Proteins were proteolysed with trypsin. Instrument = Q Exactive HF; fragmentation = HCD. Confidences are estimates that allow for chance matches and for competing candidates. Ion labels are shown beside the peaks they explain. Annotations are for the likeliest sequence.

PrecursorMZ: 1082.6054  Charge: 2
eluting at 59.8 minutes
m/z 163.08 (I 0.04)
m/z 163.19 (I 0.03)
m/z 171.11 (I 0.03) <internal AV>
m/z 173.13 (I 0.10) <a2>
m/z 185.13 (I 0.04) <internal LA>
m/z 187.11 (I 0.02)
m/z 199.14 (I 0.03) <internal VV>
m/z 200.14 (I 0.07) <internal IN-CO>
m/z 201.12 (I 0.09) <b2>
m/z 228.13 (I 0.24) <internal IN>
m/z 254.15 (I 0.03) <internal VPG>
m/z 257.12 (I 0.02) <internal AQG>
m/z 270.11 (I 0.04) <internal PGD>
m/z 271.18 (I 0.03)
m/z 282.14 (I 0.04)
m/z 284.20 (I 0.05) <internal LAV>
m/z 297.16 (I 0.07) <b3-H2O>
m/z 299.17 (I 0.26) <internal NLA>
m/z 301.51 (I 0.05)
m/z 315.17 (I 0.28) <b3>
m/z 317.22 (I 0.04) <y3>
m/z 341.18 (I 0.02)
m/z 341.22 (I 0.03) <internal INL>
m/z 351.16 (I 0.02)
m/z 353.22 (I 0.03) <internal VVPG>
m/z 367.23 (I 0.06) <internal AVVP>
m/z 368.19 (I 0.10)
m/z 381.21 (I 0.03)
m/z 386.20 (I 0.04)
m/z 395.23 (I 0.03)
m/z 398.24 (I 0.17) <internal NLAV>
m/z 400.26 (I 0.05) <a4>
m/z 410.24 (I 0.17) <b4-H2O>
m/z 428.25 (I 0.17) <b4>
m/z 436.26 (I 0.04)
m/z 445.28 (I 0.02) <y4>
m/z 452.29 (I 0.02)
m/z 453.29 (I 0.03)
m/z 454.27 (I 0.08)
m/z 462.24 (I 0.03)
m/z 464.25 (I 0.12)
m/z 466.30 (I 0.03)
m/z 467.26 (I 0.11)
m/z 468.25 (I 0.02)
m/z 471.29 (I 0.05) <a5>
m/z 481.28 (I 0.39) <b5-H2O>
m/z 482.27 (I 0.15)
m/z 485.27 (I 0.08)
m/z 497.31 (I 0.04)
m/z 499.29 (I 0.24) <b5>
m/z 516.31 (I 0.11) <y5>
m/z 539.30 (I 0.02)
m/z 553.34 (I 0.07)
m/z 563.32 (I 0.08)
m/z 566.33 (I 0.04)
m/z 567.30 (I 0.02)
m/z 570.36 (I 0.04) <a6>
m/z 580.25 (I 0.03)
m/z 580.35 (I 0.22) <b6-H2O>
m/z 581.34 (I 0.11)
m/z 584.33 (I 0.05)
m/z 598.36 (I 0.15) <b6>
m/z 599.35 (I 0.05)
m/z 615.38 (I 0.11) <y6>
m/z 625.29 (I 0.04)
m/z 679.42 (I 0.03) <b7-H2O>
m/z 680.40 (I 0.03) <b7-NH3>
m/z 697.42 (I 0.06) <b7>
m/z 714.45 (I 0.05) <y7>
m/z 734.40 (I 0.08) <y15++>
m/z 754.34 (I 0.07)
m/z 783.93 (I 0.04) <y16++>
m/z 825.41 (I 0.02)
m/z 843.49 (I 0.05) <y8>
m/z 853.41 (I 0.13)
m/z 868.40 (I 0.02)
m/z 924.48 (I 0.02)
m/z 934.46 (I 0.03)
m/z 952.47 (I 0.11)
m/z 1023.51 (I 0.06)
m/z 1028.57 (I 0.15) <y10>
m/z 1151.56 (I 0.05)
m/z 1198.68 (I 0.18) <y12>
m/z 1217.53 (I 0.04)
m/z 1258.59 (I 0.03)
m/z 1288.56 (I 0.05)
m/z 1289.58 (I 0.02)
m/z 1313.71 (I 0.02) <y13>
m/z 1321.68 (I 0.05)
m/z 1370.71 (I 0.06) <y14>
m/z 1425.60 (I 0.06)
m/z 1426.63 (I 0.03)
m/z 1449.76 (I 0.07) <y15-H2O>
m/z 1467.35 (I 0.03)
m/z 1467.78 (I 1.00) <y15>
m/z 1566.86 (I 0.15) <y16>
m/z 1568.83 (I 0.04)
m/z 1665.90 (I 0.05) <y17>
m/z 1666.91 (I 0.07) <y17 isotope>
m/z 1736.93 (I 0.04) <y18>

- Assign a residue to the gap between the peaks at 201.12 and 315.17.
  The gap comes to 114.05. The residue that fits is asparagine (N), residue mass 114.04.

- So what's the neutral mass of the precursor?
  (m/z − 1.00728) × 2 = 2163.196 Da.

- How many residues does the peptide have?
  Number of residues: 22.

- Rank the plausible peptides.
  SINLAVVPGDGIGQEVVAQGLK, 0.99

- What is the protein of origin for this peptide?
  3-isopropylmalate dehydrogenase (leuB, A0ABY6IC86), residues 4 to 25.

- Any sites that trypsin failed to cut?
  No, none.

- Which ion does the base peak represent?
  That's y15 at m/z 1467.78, in other words the last 15 residues (PGDGIGQEVVAQGLK), charge 1+.